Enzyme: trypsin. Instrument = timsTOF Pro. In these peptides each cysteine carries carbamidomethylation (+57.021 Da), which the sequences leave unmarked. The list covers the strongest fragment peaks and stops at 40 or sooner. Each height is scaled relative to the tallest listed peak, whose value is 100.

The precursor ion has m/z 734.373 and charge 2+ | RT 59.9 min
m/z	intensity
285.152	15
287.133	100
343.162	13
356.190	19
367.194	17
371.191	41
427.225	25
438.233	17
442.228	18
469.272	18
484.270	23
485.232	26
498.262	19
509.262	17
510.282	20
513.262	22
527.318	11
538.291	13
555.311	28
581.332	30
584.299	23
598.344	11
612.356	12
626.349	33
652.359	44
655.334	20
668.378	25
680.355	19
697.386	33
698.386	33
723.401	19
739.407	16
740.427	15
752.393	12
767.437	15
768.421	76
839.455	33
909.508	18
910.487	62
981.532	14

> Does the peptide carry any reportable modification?
No, none.

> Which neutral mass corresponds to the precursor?
Applying (m/z − 1.00728) × 2 yields 1466.731 Da.

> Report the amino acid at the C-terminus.
N, that is, asparagine.

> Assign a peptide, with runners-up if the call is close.
- LEQLAAAAAAAAEPGN - very high

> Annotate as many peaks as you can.
287.13 (y3); 768.42 (b8); 910.49 (b10); 371.19 (b3); 626.35 (b6); 839.46 (b9); 697.39 (b7); 555.31 (b5); 484.27 (b4); 680.36 (b7-NH3); 442.23 (int(EQLA)); 285.15 (int(AAAA)); 740.43 (a8); 981.53 (b11); 343.16 (int(AAAE)); 527.32 (a5)